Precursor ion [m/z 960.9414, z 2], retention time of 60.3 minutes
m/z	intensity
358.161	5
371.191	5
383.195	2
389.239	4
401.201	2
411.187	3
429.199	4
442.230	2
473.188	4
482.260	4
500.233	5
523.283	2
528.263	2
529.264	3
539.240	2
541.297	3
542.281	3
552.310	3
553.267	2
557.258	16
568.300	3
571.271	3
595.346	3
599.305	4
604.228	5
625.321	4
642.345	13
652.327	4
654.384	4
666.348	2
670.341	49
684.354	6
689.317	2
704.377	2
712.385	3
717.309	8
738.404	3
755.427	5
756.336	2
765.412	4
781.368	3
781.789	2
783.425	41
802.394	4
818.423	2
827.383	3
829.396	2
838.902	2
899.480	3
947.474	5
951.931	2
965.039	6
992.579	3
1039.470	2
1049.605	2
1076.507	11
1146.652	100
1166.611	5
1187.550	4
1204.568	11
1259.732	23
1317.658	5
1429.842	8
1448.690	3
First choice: DELDMLQEENDSILEK [0.99]
PTMs: none
Elemental formula: C79H129N19O34S
Error: +0.6 ppm
Share of listed intensity explained: 17%
Cleavages seen: 10 of 15
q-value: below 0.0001
Residues whose order the peaks leave open: D1-E2, D11-I13, L14-K16
Assignments: 358.16 [b3] | 389.24 [y3] | 473.19 [b4] | 604.23 [b5] | 689.32 [a6] | 704.38 [y6] | 717.31 [b6] | 818.42 [y7] | 838.90 [y14(2+)] | 947.47 [y8] | 951.93 [precursor-H2O(2+)] | 1076.51 [y9] | 1187.55 [y10-NH3] | 1204.57 [y10] | 1317.66 [y11] | 1448.69 [y12]

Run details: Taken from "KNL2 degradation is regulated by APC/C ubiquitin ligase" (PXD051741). This sample is of Arabidopsis thaliana origin. Conditions of this sample: extract: IgG bead affinity purification, in-gel tryptic digest. Cleavage enzyme: trypsin. Spectrometer: maXis.